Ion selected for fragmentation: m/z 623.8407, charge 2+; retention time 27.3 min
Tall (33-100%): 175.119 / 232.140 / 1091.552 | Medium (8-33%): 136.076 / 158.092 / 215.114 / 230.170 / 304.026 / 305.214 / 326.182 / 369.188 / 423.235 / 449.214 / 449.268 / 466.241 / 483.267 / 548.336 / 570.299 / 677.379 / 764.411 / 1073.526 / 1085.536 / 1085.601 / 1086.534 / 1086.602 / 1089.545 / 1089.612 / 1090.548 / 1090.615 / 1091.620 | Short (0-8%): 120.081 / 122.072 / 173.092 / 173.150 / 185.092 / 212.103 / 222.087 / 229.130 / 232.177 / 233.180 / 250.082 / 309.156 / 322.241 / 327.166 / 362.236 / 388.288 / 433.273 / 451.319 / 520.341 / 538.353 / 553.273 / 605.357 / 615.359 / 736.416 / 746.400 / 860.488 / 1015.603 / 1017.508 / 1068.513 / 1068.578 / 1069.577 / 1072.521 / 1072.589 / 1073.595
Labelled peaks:
mz,ion
158.092,y1-NH3
175.119,y1
305.214,whole tag
309.156,internal PPN
362.236,b1
369.188,y3-NH3
449.268,b2
466.241,y4-NH3
483.267,y4
520.341,a3
548.336,b3
553.273,y5-NH3
570.299,y5
677.379,b4
736.416,a5
746.400,b5-H2O
764.411,b5
Proposed peptides:
1) (tmtpro)-GSVESPPNR (99%)
Modified residues: a TMTpro tag on the N-terminus | Formula: C46[13C]7H88N14[15N]2O18 | Calculated monoisotopic mass: 1245.6638 Da | Explained intensity: 29% | Backbone bonds with an ion: 6 of 8 | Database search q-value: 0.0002 | Source protein: Selenocysteine lyase (Scly, Q68FT9) | Order not fixed by the main ion series: P6-N8

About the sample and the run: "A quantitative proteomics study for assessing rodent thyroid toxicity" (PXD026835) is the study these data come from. Material from Rattus norvegicus was analysed. The sample: strain: Wistar (RjHan:WI), male; material: liver; fraction: 2. Proteolytic enzyme: trypsin. How were the spectra acquired? On Q Exactive HF, using HCD.